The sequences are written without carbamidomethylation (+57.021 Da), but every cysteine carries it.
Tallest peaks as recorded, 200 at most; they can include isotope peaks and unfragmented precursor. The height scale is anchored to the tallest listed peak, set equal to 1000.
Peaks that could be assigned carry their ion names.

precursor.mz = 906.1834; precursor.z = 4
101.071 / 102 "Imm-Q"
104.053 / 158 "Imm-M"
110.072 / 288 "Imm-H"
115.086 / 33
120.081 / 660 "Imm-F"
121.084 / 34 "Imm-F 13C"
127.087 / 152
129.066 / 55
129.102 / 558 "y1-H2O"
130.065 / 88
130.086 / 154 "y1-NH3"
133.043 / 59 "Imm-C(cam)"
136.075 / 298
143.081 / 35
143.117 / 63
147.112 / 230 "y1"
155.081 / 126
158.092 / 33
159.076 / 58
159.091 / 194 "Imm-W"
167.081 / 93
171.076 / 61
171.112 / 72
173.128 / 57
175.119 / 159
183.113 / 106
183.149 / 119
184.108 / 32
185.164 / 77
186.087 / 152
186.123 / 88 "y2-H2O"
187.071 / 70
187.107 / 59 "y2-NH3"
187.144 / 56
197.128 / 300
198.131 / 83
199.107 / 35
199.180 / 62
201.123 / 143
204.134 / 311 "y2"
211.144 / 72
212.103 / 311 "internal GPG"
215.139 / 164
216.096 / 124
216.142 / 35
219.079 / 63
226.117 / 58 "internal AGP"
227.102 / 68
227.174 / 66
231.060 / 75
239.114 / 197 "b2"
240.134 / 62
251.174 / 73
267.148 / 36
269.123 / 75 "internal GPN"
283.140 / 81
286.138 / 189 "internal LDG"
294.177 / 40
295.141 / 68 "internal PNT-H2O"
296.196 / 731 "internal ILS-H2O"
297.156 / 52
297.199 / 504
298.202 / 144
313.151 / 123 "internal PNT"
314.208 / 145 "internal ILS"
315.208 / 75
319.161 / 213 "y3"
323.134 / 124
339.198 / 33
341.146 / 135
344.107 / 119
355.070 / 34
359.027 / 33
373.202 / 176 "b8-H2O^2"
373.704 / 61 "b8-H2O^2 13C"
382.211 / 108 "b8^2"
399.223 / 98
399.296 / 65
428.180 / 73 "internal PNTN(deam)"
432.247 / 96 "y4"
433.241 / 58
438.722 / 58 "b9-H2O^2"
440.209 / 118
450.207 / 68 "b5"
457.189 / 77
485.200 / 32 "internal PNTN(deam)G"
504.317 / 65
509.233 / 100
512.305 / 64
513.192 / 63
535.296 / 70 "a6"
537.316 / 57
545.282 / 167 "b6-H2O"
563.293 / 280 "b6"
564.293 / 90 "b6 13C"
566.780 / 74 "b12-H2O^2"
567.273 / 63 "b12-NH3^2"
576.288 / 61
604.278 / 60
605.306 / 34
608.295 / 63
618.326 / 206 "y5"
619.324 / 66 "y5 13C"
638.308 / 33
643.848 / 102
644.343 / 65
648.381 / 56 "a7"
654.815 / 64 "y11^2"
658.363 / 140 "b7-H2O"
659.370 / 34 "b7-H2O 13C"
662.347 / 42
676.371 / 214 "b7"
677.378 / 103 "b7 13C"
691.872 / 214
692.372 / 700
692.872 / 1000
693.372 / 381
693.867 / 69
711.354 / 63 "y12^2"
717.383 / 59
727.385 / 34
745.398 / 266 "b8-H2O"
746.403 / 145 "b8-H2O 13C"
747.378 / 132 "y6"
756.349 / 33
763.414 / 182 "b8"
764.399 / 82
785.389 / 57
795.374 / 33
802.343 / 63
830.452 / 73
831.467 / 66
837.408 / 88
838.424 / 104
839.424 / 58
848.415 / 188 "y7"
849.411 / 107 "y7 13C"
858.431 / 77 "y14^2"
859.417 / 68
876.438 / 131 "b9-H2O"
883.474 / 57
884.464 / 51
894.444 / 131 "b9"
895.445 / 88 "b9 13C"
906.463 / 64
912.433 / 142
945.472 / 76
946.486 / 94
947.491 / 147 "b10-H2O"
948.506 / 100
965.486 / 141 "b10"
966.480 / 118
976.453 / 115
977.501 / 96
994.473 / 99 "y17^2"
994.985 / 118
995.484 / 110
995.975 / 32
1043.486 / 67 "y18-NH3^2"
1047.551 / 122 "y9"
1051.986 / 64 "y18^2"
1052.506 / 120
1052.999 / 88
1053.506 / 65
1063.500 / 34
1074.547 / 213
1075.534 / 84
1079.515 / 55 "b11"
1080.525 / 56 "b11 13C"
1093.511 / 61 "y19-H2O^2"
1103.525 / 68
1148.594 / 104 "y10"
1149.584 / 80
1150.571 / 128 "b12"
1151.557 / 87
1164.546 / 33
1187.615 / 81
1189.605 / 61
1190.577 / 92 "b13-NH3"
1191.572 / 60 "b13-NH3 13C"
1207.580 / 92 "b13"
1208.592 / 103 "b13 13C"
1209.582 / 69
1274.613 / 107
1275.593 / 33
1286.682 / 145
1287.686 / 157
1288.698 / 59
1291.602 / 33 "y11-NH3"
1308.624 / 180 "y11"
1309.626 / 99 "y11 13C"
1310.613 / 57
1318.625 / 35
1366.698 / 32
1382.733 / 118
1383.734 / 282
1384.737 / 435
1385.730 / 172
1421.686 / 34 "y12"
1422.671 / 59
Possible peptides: {"HTGPGILSMANAGPNTN(deam)GSQFFICTAKTEWLDGK": "likely, 70%", "HTGPGILSMAN(deam)AGPNTNGSQFFICTAKTEWLDGK": "unlikely, 15%", "HTGPGILSMANAGPN(deam)TNGSQFFICTAKTEWLDGK": "unlikely, 10%"}
Protein's organism: Homo sapiens | Measured neutral mass: 3620.704 Da

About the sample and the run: The specimen is from Homo sapiens. Sample conditions: material: primary fibroblasts; treatment: interleukin 1-beta; extract: cytoplasmic fraction; method: Q Exactive, data-dependent, label-free. Digest: trypsin. Spectra were acquired by HCD fragmentation.